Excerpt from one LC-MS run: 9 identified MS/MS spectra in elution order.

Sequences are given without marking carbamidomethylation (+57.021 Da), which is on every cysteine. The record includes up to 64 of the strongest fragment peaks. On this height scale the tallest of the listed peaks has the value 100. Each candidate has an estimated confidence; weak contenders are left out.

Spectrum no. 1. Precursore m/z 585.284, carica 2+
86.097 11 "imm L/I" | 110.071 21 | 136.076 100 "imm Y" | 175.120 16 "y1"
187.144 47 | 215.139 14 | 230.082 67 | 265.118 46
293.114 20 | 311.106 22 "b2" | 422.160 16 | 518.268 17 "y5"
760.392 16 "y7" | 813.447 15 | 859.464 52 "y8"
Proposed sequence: YM[Oxidation]VELASGQR [strong]
Modified residues: oxidation on M2
Explained intensity: 49%
Order not fixed by the main ion series: Y1-M2, E4-L5, A6-Q9

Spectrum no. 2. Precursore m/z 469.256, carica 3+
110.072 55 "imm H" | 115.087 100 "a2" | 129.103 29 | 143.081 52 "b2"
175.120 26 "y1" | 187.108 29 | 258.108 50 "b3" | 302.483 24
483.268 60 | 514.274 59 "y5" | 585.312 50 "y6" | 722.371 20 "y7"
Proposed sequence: AADVITLHAPGGQR [strong]
Modified residues: none
Explained intensity: 74%
Order not fixed by the main ion series: V4-L7, P10-Q13

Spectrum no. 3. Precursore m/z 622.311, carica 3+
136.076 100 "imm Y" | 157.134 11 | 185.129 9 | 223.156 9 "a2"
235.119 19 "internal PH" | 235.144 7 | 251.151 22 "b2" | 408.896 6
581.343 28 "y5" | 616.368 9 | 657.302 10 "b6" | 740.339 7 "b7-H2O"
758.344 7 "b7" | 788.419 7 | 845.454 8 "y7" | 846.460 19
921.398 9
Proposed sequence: HIEGGYTYVYTPHISK [strong]
Modified residues: none
Explained intensity: 73%
Order not fixed by the main ion series: H1-I2, E3-Y6, Y8-V9, Y10-T11, P12-K16

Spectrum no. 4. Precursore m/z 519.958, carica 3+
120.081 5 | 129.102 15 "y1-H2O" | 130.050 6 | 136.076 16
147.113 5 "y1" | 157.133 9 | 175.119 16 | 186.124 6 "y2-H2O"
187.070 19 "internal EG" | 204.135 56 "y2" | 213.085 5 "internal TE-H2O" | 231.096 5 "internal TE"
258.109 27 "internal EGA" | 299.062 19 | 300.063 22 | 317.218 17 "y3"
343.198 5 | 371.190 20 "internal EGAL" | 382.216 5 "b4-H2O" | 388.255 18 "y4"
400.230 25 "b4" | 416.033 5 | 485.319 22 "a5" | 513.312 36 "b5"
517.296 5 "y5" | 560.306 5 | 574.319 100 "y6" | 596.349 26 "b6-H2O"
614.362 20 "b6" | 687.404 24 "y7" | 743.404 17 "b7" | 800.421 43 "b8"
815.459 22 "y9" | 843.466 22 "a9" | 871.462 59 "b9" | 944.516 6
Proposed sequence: RGVSLTEGALGEAIGK [very strong]
Modified residues: none
Explained intensity: 84%
Order not fixed by the main ion series: R1-S4

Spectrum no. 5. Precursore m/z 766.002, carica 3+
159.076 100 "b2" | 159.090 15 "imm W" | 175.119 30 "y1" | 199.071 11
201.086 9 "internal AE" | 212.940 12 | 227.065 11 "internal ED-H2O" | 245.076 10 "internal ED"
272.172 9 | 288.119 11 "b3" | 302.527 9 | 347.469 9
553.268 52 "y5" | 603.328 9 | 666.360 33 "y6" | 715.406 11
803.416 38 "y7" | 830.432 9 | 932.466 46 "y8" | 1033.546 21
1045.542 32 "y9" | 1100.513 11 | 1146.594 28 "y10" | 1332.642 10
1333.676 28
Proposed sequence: SAEDGSECQWTIEHLGAYSR [strong]
Modified residues: only the fixed ones
Explained intensity: 73%
Order not fixed by the main ion series: S1-A2, D4-W10, G16-S19

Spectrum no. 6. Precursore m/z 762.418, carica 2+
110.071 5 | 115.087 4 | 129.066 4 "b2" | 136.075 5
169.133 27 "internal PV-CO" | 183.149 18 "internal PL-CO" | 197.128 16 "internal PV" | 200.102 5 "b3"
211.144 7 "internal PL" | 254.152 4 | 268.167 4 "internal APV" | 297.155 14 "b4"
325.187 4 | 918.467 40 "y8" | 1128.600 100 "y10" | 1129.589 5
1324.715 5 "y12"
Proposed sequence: GAAPVPLPEVAEAFR [strong]
Modified residues: none
Explained intensity: 90%
Order not fixed by the main ion series: G1-A2, P6-L7, P8-R15

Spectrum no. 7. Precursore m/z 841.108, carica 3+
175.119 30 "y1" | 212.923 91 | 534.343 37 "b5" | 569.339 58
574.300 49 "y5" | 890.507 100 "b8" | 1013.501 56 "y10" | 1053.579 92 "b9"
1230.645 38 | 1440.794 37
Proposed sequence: AIVHLVQEYLGADVGDPGIVNGER [strong]
Modified residues: none
Explained intensity: 62%
Order not fixed by the main ion series: A1-L5, V6-E8, L10-V14, G15-I19, V20-E23

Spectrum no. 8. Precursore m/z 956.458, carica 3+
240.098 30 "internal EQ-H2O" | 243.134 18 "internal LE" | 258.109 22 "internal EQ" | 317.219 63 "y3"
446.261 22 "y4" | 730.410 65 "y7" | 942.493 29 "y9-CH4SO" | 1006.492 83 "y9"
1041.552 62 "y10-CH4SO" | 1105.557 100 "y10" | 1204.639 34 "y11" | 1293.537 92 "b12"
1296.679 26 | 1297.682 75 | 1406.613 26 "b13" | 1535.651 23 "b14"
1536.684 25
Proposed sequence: MTTTSHFDSVDALEQVVEM[Oxidation]GQVEGIK [strong]
Modified residues: oxidation on M19
Explained intensity: 84%
Order not fixed by the main ion series: M1-A12, E18-M19, G20-V22, G24-K26

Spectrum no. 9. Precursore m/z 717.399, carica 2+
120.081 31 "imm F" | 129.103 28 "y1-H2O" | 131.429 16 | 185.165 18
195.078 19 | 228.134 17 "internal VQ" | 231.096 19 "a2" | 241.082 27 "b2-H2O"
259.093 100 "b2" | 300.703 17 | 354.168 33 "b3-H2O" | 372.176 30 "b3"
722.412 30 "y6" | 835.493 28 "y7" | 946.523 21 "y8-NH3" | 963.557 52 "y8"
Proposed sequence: EELVQIVDLFTK [strong]
Modified residues: none
Explained intensity: 86%
From protein: ATP-dependent Clp protease ATP-binding subunit (PWF71_14845, A0AAJ5VA97)
Order not fixed by the main ion series: V7-K12

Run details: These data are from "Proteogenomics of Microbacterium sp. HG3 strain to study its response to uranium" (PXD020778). The sample originates from Microbacterium sp. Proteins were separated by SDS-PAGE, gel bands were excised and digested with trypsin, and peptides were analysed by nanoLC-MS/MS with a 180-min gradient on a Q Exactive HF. The sample: strain: HG3. Protein cleavage by trypsin. Instrument used: Q Exactive HF.